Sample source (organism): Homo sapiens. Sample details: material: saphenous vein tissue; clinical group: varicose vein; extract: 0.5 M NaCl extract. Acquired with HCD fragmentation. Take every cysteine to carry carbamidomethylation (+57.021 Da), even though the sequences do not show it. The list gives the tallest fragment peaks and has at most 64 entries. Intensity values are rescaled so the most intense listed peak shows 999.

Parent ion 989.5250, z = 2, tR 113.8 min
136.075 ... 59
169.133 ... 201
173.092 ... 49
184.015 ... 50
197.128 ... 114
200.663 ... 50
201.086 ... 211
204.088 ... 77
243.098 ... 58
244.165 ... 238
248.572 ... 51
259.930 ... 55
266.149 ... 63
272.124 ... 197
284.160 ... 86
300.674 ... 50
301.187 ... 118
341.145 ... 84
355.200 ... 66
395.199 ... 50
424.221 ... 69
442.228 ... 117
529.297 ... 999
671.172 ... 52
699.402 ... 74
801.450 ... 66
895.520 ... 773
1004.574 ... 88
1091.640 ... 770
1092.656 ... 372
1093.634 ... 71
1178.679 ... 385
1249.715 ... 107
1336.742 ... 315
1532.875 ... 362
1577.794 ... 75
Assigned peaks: 244.165 -> y2, 529.297 -> y5, 699.402 -> y7, 895.520 -> y9, 1091.640 -> y11, 1178.679 -> y12, 1249.715 -> y13, 1336.742 -> y14, 1532.875 -> y16, 201.086 -> b2, 272.124 -> b3, 801.450 -> y17-H2O(2+), 341.145 -> b4-H2O, 173.092 -> a2, 169.133 -> int(PV-CO), 197.128 -> int(PV), 266.149 -> int(SPV-H2O), 284.160 -> int(SPV), 355.200 -> int(PVSA), 442.228 -> int(PVSAS)
Possible identities:
* AEASSPVSASPVPVGIPTSPK 99%
Modified residues: none | Elemental formula: C87H144N22O30 | Calculated monoisotopic mass: 1977.0419 Da | Error: -3.2 ppm | Share of listed intensity explained: 80% | Backbone bonds with an ion: 11 of 20 | Measured neutral mass: 1977.035 Da | Order taken from the database: A1-E2, P6-V7, P11-V12, P13-V14, G15-I16, P17-S19, P20-K21